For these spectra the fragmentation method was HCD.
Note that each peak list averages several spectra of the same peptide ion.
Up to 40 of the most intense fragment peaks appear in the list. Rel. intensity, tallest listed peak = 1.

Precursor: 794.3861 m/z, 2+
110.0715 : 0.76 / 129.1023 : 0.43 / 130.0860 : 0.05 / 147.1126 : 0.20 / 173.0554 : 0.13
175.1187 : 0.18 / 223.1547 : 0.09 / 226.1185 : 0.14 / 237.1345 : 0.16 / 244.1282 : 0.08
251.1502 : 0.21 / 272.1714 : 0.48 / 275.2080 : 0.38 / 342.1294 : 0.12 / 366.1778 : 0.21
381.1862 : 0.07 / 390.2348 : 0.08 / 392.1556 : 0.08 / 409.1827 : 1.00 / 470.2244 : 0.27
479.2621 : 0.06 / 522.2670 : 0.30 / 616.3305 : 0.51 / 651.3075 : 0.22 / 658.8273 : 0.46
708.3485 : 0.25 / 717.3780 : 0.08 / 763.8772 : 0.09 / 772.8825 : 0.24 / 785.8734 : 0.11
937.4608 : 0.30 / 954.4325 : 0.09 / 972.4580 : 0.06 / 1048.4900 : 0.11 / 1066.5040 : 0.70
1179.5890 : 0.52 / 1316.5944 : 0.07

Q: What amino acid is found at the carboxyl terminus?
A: That is lysine (K).

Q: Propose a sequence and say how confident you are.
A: (carb)-EVHIEGYTPEDKK 99%

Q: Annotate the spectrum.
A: 110.0715 -> Imm-H | 129.1023 -> y1-H2O | 130.0860 -> y1-NH3 | 147.1126 -> y1 | 173.0554 -> b1 | 223.1547 -> internal HI-CO | 237.1345 -> internal VH | 244.1282 -> a2 | 251.1502 -> internal HI | 275.2080 -> y2 | 342.1294 -> internal PED | 381.1862 -> a3 | 390.2348 -> y3 | 409.1827 -> b3 | 470.2244 -> internal PEDK | 479.2621 -> internal VHIE | 522.2670 -> b4 | 616.3305 -> y5 | 651.3075 -> b5 | 658.8273 -> y11++ | 717.3780 -> y6 | 785.8734 -> precursor-NH3++ | 937.4608 -> y8 | 954.4325 -> b8-H2O | 1048.4900 -> y9-H2O | 1066.5040 -> y9 | 1179.5890 -> y10